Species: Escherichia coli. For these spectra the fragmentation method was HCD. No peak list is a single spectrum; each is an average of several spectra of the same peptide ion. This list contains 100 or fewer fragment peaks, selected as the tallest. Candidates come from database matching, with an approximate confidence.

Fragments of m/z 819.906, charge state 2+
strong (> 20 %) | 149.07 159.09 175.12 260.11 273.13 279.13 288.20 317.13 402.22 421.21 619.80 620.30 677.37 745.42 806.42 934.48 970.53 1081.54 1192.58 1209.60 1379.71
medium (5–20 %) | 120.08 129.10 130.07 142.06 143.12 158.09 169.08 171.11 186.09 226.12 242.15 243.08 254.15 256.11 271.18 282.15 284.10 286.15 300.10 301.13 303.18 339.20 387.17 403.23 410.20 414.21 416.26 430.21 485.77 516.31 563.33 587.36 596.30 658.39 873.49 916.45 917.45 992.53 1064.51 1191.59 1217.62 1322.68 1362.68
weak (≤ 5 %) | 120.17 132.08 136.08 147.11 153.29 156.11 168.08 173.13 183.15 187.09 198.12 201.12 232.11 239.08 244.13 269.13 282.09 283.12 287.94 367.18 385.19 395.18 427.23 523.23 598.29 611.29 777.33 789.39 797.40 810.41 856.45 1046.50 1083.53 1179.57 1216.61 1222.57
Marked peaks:
| m/z | ion |
|---|---|
| 175.12 | y1 |
| 303.18 | y2 |
| 416.26 | y3 |
| 563.33 | y4 |
| 677.37 | y5 |
| 806.42 | y6 |
| 934.48 | y7 |
| 1081.54 | y8 |
| 1209.60 | y9 |
| 1322.68 | y10 |
| 1379.71 | y11 |
| 260.11 | b2 |
| 317.13 | b3 |
| 430.21 | b4 |
| 158.09 | y1-NH3 |
| 286.15 | y2-NH3 |
| 789.39 | y6-NH3 |
| 917.45 | y7-NH3 |
| 1064.51 | y8-NH3 |
| 1191.59 | y9-H2O |
| 1192.58 | y9-NH3 |
| 596.30 | y9-H2O++ |
| 1362.68 | y11-NH3 |
| 243.08 | b2-NH3 |
| 300.10 | b3-NH3 |
| 232.11 | a2 |
| 402.22 | a4 |
| 143.12 | internal GI-CO |
| 171.11 | internal GI |
| 186.09 | internal QG |
| 242.15 | internal IQ |
| 427.23 | internal QGIQ |
| 120.08 | imm(F) |
Proposed sequence: MQGIQFQENFIQR (confidence 0.99)
Mods: none | Chemical formula: C72H111N21O21S | Calculated mass: 1637.7984 Da | Explained intensity: 46% | Order taken from the database: M1-Q2